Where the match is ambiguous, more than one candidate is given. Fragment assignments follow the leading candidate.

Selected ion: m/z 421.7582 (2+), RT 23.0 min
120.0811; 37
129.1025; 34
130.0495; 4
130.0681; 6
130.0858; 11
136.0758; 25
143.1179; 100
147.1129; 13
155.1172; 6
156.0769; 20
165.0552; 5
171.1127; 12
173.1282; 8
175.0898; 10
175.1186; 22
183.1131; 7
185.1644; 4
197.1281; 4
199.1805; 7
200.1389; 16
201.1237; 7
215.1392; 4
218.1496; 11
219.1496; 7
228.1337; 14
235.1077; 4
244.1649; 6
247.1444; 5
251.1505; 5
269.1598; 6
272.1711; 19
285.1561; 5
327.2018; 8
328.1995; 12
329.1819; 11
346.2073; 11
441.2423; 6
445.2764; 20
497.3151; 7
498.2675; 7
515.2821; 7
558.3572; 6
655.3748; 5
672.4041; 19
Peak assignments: y1-H2O (129.10); y1-NH3 (130.09); a2 (143.12); y1 (147.11); b2 (171.11); y2-H2O (200.14); y2-NH3 (201.12); y2 (218.15); IN internal (228.13); b3 (285.16); NLV internal (327.20); y3-H2O (328.20); y3-NH3 (329.18); y3 (346.21); y4 (445.28); y5 (558.36); y6-NH3 (655.37); y6 (672.40)
What it could be:
1) GINLVQAK (confident)
Mods: none
Formula: C37H67N11O11
Monoisotopic mass: 841.5022 Da
Precursor error: -0.4 ppm
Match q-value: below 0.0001
Source protein: Large ribosomal subunit protein bL12m (Mrpl12, Q9DB15)
Observed mass: 841.502 Da
Cleavage: one end was not made by the enzyme
Order taken from the database: G1-I2

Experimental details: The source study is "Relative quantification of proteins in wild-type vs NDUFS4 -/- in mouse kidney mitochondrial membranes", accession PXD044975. Species sampled: Mus musculus. Kidney mitochondrial membranes (20 µg) digested with trypsin in 0.5% deoxycholate for 48 h; deoxycholate removed by ethyl acetate extraction; nano C18 reverse-phase LC, 84 min gradient; Q Exactive Plus, HCD top-10 DDA, label-free. Digested with trypsin. The experiment used HCD for fragmentation.